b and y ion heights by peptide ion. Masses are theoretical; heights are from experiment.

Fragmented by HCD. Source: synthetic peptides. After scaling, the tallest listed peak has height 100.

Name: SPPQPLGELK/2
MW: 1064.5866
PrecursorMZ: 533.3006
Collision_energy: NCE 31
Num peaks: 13
147.113 4 y1
185.092 32 b2
260.197 9 y2
282.145 3 b3
410.203 6 b4
441.258 16 y8++
446.261 6 y4
489.785 49 y9++
559.345 2 y5
656.398 67 y6
784.456 3 y7
806.404 2 b8
881.509 100 y8

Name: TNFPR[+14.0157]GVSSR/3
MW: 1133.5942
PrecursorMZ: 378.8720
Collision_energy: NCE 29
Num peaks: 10
175.119 9 y1
216.098 16 b2
262.151 2 y2
338.198 7 y6++
349.183 12 y3
386.725 76 y7++
448.251 2 y4
460.259 100 y8++
505.273 14 y5
517.281 61 y9++

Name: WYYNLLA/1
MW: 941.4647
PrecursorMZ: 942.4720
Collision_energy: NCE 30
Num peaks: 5
203.139 12 y2
350.150 100 b2
513.213 30 b3
627.256 27 b4
740.340 46 b5

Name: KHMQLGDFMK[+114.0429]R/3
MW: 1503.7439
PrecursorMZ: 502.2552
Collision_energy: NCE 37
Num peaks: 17
175.119 67 y1
199.104 8 b3++
263.134 4 b4++
266.161 25 b2
319.676 20 b5++
348.187 4 y4++
397.202 15 b3
405.700 11 y5++
417.257 76 y2
525.260 22 b4
548.297 100 y3
638.344 29 b5
695.366 87 y4
810.393 77 y5
867.414 57 y6
980.498 12 y7
1108.557 4 y8